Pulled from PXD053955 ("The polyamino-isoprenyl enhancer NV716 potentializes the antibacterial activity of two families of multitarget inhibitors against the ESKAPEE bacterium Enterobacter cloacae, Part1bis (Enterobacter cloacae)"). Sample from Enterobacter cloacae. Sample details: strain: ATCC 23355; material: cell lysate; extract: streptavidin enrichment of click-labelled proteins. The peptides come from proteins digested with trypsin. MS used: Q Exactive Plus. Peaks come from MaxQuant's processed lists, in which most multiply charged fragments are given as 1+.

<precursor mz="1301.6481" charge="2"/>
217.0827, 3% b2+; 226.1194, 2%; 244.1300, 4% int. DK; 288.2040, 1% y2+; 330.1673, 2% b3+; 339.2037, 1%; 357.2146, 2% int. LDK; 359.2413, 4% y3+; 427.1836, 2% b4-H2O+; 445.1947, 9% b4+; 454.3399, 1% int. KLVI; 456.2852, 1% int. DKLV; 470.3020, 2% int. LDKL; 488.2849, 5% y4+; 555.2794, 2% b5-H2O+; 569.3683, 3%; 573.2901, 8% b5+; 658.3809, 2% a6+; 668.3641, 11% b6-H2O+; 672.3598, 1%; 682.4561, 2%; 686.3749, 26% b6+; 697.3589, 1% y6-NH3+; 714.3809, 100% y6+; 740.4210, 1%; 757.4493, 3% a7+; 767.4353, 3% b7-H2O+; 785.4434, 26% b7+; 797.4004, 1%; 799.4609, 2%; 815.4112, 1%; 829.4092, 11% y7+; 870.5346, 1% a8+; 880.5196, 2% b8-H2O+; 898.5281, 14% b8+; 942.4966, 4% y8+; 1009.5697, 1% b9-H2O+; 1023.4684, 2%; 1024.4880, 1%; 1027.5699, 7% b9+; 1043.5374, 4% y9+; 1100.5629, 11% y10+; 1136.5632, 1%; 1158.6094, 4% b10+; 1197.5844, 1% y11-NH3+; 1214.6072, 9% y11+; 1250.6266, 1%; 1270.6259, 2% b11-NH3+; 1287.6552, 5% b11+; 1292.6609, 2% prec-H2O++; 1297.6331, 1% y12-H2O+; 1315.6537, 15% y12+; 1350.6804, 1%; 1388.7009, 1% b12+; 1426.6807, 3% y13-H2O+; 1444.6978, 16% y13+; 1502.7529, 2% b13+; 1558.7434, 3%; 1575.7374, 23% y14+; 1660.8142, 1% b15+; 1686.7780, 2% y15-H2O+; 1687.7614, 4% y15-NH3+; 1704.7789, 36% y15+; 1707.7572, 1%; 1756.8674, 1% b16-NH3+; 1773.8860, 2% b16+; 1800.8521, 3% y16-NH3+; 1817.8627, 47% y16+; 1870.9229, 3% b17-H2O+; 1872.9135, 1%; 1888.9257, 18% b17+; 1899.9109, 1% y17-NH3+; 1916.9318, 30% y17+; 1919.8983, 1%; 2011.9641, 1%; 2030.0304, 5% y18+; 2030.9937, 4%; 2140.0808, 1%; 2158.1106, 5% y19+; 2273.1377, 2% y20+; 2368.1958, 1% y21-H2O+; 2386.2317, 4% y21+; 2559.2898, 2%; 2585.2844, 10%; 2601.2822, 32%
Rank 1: TDLDKLVIEMETNGTIDPEEAIR - firm
Modifications: none
Precursor error: -1.0 ppm
Matched intensity: 87%
Bond coverage: 19 of 22
Measured neutral mass: 2601.282 Da